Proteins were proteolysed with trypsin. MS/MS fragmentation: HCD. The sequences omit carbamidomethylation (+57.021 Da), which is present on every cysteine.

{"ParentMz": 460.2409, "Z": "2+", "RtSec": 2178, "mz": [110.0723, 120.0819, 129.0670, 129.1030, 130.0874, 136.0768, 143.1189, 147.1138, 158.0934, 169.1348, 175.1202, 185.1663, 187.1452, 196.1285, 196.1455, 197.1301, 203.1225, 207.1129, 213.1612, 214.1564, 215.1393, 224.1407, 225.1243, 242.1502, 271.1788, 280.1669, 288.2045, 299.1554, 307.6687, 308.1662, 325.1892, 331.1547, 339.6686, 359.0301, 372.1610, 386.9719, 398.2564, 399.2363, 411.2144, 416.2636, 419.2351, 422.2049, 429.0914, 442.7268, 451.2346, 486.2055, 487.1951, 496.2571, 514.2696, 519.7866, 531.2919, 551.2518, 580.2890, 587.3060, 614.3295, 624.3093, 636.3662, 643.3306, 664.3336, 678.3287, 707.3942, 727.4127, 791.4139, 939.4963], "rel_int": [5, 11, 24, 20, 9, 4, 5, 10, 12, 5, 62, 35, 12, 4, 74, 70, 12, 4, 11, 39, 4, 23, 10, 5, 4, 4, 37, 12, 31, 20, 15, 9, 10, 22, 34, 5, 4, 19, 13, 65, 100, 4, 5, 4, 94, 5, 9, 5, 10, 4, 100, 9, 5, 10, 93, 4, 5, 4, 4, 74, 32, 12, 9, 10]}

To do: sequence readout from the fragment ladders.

Taking the precursor at m/z 460.2409 with its charge of 2+, we get a neutral mass of 918.467 Da.

Starting from water plus a proton (19.018), the y series reads from the C-terminus:
y1 175.1202: +156.1024 = R
y2 288.2045: +113.0843 = L/I
y3 416.2636: +128.0591 = Q
y4 531.2919: +115.0283 = D
y5 678.3287: +147.0368 = M(+15.99)
y6 791.4139: +113.0852 = L/I
End of the y ladder to MH+: 128.06 = Q

The spectrum is assigned to QIM[+15.9949]DQLR, calculated mass 918.459 Da. Caveat: nothing in these steps tells L from I.

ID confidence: 99%
Annotation: 158.09 (y1-17), 175.12 (y1), 214.16 (a2), 224.14 (b2-18), 225.12 (b2-17), 242.15 (b2), 271.18 (y2-17), 288.20 (y2), 307.67 (y5-64^2+), 325.19 (b3-64), 331.15 (y5-17^2+), 339.67 (y5^2+), 372.16 (b3-17), 398.26 (y3-18), 399.24 (y3-17), 416.26 (y3), 451.23 (precursor-18^2+), 486.21 (b4-18), 514.27 (y4-17), 531.29 (y4), 614.33 (y5-64), 678.33 (y5), 727.41 (y6-64), 791.41 (y6)